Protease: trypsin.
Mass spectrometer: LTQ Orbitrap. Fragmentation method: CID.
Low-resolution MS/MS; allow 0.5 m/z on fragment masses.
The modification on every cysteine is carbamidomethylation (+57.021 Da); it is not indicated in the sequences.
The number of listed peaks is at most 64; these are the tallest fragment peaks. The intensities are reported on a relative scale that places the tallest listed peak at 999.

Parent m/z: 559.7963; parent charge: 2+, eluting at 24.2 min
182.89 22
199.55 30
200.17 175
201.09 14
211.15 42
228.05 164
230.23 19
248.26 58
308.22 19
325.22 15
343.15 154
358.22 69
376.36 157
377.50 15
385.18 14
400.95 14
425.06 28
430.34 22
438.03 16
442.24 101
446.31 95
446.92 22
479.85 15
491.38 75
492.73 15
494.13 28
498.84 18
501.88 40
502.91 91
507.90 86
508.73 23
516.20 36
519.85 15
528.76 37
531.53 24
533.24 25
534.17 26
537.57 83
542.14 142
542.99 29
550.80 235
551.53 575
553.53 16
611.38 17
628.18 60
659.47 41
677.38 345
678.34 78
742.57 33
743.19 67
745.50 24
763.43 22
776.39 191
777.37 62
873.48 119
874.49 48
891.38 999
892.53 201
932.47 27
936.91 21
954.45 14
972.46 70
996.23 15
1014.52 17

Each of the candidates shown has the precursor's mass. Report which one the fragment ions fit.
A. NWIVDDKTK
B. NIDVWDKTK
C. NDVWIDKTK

NIDVWDKTK, option B. Matched b and y fragment ions: 7 for A, 14 for B and 8 for C.

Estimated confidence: 99%
Assignments:
200.17,a2
211.15,b2-NH3
228.05,b2
248.26,y2
343.15,b3
358.22,y3-H2O
376.36,y3
377.50,y3 iso1
425.06,b4-NH3
442.24,b4
446.31,y7 2+
491.38,y4
502.91,y8 2+
550.80,precursor-H2O 2+
628.18,b5
659.47,y5-H2O
677.38,y5
678.34,y5 iso1
743.19,b6
776.39,y6
777.37,y6 iso1
873.48,y7-H2O
891.38,y7
892.53,y7 iso1
972.46,b8